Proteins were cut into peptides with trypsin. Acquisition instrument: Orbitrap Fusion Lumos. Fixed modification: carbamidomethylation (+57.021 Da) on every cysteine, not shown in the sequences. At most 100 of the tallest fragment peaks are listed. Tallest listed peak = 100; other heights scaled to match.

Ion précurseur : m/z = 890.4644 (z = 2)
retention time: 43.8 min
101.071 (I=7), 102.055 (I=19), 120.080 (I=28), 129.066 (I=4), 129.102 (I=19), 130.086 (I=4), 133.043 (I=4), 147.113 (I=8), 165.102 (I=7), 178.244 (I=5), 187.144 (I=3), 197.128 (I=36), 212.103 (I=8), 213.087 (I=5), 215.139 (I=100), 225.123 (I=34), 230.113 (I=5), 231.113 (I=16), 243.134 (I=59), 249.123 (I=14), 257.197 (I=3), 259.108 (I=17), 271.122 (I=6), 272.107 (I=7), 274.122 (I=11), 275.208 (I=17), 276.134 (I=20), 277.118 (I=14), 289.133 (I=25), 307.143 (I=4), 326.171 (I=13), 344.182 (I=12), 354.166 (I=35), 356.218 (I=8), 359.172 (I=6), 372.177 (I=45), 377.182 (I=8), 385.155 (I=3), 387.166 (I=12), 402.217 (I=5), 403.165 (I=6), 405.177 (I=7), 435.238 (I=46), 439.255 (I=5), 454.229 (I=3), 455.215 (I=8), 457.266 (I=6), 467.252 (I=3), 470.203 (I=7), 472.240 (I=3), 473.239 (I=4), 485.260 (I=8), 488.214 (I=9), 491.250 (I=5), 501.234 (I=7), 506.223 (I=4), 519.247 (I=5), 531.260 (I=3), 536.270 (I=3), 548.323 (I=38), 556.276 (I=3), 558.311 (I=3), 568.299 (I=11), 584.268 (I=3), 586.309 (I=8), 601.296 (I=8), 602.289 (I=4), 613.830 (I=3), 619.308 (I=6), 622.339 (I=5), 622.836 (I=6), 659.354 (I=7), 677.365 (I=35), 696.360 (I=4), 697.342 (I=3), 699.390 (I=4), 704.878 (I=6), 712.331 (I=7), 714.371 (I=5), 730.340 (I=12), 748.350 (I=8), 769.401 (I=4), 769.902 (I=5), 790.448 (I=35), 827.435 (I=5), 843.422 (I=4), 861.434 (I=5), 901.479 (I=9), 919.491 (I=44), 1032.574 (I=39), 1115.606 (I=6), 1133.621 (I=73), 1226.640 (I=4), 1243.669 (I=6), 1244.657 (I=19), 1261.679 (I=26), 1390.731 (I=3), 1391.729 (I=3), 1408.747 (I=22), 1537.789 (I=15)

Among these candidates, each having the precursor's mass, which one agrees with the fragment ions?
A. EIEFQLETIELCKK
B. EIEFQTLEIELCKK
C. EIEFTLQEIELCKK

B - EIEFQTLEIELCKK. Totals of matched b and y ions: 15 for A, 19 for B and 16 for C.

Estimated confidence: high
Identified fragments: y1 147.113 | y2 275.208 | y3 435.238 | y4 548.323 | y5 677.365 | y6 790.448 | y7 919.491 | y8 1032.574 | y9 1133.621 | y10 1261.679 | y11 1408.747 | y11²⁺ 704.878 | y12 1537.789 | y12²⁺ 769.401 | b2 243.134 | b3 372.177 | b4 519.247 | b6 748.350 | b7 861.434 | y1-H2O 129.102 | y1-NH3 130.086 | y2-H2O 257.197 | y5-H2O 659.354 | y7-H2O 901.479 | y9-H2O 1115.606 | y9-H2O²⁺ 558.311 | y10-H2O 1243.669 | y10-NH3 1244.657 | y10-H2O²⁺ 622.339 | y10-NH3²⁺ 622.836 | y11-H2O 1390.731 | y11-NH3 1391.729 | y11-NH3²⁺ 696.360 | b2-H2O 225.123 | b3-H2O 354.166 | b4-H2O 501.234 | b6-H2O 730.340 | b7-H2O 843.422 | a1 102.055 | a2 215.139 | a3 344.182 | a4 491.250 | internal QT-H2O 212.103 | internal QT 230.113 | internal EF-CO 249.123 | internal EF-H2O 259.108 | internal LC 274.122 | internal FQ 276.134 | internal EF 277.118 | internal CK 289.133 | internal LEI 356.218 | internal FQT-H2O 359.172 | internal FQT 377.182 | internal ELC-H2O 385.155 | internal EFQ-H2O 387.166 | internal LCK 402.217 | internal ELC 403.165 | internal EFQ 405.177 | internal TLEI 457.266 | internal QTLE 472.240 | internal LEIE 485.260 | internal EFQT 506.223 | internal ELCK 531.260 | Imm-Q 101.071 | Imm-F 120.080 | Imm-C(cam) 133.043 | y12²⁺ M+1 769.902